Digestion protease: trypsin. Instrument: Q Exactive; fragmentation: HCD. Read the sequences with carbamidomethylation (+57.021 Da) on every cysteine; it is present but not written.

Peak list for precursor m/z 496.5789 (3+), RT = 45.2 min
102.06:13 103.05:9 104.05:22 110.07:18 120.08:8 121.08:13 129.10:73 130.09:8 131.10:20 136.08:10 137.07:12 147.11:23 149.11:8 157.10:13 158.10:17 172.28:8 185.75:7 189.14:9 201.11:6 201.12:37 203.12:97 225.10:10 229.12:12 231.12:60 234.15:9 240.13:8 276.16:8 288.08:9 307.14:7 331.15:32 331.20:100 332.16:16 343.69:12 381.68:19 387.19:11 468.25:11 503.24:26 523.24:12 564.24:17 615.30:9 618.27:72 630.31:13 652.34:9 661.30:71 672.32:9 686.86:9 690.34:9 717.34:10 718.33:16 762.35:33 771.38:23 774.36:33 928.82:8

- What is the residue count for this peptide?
  14 residues long.

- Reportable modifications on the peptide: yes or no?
  None to report.

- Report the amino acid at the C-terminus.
  Lysine, symbol K.

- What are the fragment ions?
  m/z 102.06: immonium E
m/z 129.10: y1-H2O
m/z 130.09: y1-NH3
m/z 147.11: y1
m/z 157.10: y3-H2O^2
m/z 201.12: a2
m/z 229.12: b2
m/z 234.15: y2
m/z 288.08: int. DGD
m/z 331.20: y3
m/z 387.19: int. EKE
m/z 468.25: b4-H2O
m/z 503.24: y5
m/z 615.30: b5
m/z 618.27: y6
m/z 630.31: y12^2
m/z 717.34: y7
m/z 771.38: b7
m/z 774.36: y8

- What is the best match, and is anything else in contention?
  VEKEEVGVDGDPSK, probability 99%